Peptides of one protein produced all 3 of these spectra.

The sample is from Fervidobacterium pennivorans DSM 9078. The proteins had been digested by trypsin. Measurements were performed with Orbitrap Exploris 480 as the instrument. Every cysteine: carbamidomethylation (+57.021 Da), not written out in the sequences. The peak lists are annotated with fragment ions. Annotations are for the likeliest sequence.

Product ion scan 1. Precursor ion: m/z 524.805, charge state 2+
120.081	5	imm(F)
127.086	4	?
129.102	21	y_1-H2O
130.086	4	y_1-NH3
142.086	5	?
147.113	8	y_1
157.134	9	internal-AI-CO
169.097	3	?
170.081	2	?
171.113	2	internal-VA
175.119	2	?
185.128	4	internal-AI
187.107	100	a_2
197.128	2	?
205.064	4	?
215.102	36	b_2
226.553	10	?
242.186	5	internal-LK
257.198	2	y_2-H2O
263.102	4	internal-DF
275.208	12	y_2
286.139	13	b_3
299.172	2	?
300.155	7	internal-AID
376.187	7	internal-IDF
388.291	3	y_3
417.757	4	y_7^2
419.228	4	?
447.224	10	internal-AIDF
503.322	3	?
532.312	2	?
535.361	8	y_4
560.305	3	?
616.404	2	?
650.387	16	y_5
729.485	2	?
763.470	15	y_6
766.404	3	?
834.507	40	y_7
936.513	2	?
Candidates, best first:
1. DVAIDFLKK	99%

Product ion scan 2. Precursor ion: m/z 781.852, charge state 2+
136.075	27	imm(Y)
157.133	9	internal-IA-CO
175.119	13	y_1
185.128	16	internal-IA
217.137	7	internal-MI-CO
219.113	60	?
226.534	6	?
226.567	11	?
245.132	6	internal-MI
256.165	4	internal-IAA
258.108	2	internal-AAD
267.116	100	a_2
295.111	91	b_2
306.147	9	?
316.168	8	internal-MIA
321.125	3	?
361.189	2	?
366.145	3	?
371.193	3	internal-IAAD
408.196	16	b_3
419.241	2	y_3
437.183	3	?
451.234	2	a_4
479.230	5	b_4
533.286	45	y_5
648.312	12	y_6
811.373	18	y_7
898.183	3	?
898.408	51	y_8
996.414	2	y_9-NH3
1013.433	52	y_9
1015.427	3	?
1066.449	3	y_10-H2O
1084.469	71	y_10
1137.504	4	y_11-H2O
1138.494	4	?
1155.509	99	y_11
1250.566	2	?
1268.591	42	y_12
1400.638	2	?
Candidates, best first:
1. YMIAADSYDGGLMR	99%

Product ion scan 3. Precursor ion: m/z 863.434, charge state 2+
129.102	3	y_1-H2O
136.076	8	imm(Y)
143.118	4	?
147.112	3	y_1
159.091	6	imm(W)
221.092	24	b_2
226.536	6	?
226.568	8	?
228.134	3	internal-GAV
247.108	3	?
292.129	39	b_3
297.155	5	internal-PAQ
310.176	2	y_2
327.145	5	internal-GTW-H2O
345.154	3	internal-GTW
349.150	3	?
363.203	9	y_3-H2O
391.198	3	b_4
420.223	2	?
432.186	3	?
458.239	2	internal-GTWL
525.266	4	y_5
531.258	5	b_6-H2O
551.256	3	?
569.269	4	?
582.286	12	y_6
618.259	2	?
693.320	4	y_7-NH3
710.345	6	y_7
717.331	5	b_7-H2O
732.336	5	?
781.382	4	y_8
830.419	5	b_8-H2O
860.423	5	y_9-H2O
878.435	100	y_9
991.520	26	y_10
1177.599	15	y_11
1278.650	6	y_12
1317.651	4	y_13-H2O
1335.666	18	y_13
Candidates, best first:
1. YGAVGTWLPAQGGSAYK	99%

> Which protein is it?
ABC-type sugar transport system, periplasmic component (Ferpe_1216, H9UCR1).

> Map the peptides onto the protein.
YMIAADSYDGGLMR (182-195), DVAIDFLKK (311-319), YGAVGTWLPAQGGSAYK (335-351).

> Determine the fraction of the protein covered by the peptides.
In residues: 40 of 419, or 10%.